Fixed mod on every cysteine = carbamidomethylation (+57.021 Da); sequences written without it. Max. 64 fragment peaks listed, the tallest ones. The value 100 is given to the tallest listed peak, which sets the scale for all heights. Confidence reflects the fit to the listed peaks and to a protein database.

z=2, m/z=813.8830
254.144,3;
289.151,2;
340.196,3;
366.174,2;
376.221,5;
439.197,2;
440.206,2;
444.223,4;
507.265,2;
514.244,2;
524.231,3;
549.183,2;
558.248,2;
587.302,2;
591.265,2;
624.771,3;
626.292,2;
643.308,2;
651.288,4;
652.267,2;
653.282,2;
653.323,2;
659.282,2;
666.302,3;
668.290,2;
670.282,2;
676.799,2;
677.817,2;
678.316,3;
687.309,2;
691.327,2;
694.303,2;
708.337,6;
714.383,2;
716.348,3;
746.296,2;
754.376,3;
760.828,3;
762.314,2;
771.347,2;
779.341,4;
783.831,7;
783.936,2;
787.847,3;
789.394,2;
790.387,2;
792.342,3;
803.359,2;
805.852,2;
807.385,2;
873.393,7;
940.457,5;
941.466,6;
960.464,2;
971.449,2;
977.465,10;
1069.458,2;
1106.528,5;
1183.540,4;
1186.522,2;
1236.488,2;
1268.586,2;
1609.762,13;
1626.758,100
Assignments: 376.221 = y3; 653.323 = y5; 754.376 = y6; 940.457 = y7; 1183.540 = y9; 444.223 = b3; 687.309 = b5; 873.393 = b6; 676.799 = y10-NH3++; 670.282 = b5-NH3; 1626.758 = p
Leading candidate: EKWNEWTNYQTK, highly likely, 90%
Modifications: none; Elemental formula: C74H103N19O23; Monoisotopic mass: 1625.7474 Da; Mass error: +2.5 ppm; Residues whose order the peaks leave open: E1-W3, N4-E5, N8-Y9, Q10-K12

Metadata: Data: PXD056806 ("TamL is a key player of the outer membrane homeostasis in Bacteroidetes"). Organism(s): Flavobacterium johnsoniae. Experimental condition: medium: CYE medium. Proteolysis was carried out with trypsin. Acquisition instrument: timsTOF Pro.